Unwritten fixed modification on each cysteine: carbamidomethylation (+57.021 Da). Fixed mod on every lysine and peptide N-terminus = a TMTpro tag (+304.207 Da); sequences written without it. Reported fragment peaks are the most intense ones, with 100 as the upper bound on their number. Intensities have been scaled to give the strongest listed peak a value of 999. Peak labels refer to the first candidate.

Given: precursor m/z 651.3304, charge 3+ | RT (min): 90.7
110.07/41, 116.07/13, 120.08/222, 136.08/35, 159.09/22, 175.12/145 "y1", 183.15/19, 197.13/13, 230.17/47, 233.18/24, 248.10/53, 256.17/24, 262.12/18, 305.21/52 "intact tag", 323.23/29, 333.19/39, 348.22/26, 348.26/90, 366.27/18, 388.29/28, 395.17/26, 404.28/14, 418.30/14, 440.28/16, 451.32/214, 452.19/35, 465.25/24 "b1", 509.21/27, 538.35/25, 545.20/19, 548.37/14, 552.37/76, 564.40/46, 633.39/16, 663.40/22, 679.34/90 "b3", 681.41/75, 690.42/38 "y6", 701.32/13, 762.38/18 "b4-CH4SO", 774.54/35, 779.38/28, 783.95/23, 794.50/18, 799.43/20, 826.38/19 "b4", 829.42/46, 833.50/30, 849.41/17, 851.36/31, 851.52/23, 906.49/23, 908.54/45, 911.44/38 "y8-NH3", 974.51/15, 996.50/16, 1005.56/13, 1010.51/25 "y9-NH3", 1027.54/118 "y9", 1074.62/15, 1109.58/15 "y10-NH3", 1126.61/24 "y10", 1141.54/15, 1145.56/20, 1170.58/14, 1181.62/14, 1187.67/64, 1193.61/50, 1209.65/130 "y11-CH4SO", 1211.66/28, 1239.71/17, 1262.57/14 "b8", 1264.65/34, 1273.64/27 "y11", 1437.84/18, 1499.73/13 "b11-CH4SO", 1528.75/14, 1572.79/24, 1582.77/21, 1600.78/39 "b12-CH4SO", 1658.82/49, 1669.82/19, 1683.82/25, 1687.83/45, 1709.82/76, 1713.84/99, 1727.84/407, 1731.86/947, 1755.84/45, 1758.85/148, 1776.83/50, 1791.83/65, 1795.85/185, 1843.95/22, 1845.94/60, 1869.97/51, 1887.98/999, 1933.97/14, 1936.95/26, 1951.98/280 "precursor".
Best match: CVDM(ox)VVSELTSTIR and a sodium ion in place of a proton (+21.982 Da), position not fixed by the fragments
Assignment confidence: 40%
Close rivals: another sequence or form 60%
Measured neutral mass: 1950.969 Da

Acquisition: This one is from Rattus norvegicus. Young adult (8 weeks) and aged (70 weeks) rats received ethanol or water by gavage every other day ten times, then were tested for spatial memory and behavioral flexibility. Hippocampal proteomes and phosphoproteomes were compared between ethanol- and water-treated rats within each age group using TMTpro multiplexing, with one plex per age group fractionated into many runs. The sample: material: hippocampus; time: aged (70 weeks old at start); tmt mix: ethanol gavage and water gavage rats; fraction: 3. The digesting enzyme was trypsin. The instrument in this experiment was Q Exactive HF.